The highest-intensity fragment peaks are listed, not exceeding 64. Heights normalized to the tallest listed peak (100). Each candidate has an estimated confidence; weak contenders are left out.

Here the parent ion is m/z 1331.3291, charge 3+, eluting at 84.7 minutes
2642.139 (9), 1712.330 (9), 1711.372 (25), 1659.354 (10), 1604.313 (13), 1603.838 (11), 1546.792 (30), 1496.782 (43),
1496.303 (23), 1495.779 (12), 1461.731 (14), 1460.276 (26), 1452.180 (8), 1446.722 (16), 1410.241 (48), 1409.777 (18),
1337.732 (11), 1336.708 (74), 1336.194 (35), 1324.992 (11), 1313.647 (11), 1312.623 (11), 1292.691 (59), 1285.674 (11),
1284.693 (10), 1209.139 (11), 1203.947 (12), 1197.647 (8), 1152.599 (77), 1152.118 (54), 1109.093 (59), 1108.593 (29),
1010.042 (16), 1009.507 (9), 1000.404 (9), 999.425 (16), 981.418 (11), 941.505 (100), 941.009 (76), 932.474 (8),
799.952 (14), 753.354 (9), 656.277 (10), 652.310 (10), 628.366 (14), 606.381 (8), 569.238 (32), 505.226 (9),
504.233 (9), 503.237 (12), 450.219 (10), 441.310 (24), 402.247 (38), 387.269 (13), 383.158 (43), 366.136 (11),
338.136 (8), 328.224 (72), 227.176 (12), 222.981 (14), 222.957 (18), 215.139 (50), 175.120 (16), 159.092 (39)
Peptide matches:
1. [+42.0106]-EVDWSQNTATFSPAISPTHPGEGLVLRPLC[+57.0215]TADLNR (confidence 0.90)
Mods: acetylation on the N-terminus and carbamidomethylation on C30 | Formula: C174H271N49O57S | Theoretical neutral mass: 3990.9534 Da | Precursor mass error: +3.0 ppm | Observed mass: 3990.965 Da
Annotated peaks:
2642.139 (9) [n/a], 1712.330 (9) [n/a], 1711.372 (25) [n/a], 1659.354 (10) [n/a], 1604.313 (13) [n/a], 1603.838 (11) [n/a], 1546.792 (30) [n/a], 1496.782 (43) [n/a],
1496.303 (23) [n/a], 1495.779 (12) [y28++], 1461.731 (14) [n/a], 1460.276 (26) [y27++], 1452.180 (8) [n/a], 1446.722 (16) [n/a], 1410.241 (48) [n/a], 1409.777 (18) [y12-H2O],
1337.732 (11) [n/a], 1336.708 (74) [n/a], 1336.194 (35) [y25++], 1324.992 (11) [n/a], 1313.647 (11) [n/a], 1312.623 (11) [n/a], 1292.691 (59) [y24++], 1285.674 (11) [n/a],
1284.693 (10) [n/a], 1209.139 (11) [n/a], 1203.947 (12) [n/a], 1197.647 (8) [n/a], 1152.599 (77) [n/a], 1152.118 (54) [y21++], 1109.093 (59) [y20++ 13C], 1108.593 (29) [y20++],
1010.042 (16) [n/a], 1009.507 (9) [n/a], 1000.404 (9) [n/a], 999.425 (16) [n/a], 981.418 (11) [n/a], 941.505 (100) [y17++ 13C], 941.009 (76) [y17++], 932.474 (8) [y17-NH3++],
799.952 (14) [n/a], 753.354 (9) [n/a], 656.277 (10) [n/a], 652.310 (10) [n/a], 628.366 (14) [n/a], 606.381 (8) [n/a], 569.238 (32) [n/a], 505.226 (9) [n/a],
504.233 (9) [n/a], 503.237 (12) [n/a], 450.219 (10) [n/a], 441.310 (24) [n/a], 402.247 (38) [y3], 387.269 (13) [n/a], 383.158 (43) [n/a], 366.136 (11) [n/a],
338.136 (8) [n/a], 328.224 (72) [n/a], 227.176 (12) [n/a], 222.981 (14) [n/a], 222.957 (18) [n/a], 215.139 (50) [n/a], 175.120 (16) [y1], 159.092 (39) [imm W]

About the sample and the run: The sample was sourced from Homo sapiens. Conditions of this sample: material: liver tissue; method: LC-MS/MS, Q Exactive HF. Cleaved with trypsin. Fragmentation = HCD.